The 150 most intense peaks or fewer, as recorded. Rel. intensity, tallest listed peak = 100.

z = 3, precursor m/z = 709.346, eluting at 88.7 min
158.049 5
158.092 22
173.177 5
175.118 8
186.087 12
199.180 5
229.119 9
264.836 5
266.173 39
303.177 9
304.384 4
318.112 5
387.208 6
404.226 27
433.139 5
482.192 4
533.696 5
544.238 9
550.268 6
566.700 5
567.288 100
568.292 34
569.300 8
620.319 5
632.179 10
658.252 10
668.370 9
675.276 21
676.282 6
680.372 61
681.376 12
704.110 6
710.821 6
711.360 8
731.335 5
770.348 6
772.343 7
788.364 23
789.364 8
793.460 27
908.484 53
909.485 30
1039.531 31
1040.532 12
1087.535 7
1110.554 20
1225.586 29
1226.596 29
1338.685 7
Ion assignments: 158.092 (a(2)) | 175.118 (y(1)) | 186.087 (b(2)) | 229.119 (internal-ID) | 303.177 (y(2)) | 318.112 (internal-DAM) | 387.208 (internal-AAMI) | 404.226 (y(3)) | 433.139 (internal-DAMD) | 544.238 (b(6)) | 550.268 (y(4)-NH3) | 567.288 (y(4)) | 568.292 (y(4) M+1) | 569.300 (y(4) M+2) | 658.252 (b(7)-NH3) | 675.276 (b(7)) | 676.282 (b(7) M+1) | 680.372 (y(5)) | 681.376 (y(5) M+1) | 770.348 (b(8)-H2O) | 788.364 (b(8)) | 789.364 (b(8) M+1) | 793.460 (y(6)) | 908.484 (y(7)) | 909.485 (y(7) M+1) | 1039.531 (y(8)) | 1040.532 (y(8) M+1) | 1110.554 (y(9)) | 1225.586 (y(10)) | 1226.596 (y(10) M+1) | 1338.685 (y(11))
Best hit: NATDAAMIIDAMDLLYTQR
P(correct): 99%
Formula: C90H148N24O31S2; Calculated monoisotopic mass: 2125.0184 Da; Share of listed intensity explained: 82%; Bond coverage: 14 of 18; Species: Synechocystis sp.; Precursor neutral mass: 2125.016 Da

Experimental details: The sample under study is from Synechocystis sp. PCC 6803 substr. GT-S. The sample: treatment: BS3 chemical cross-linking. Digestion was done with trypsin. Source instrument: Q Exactive HF.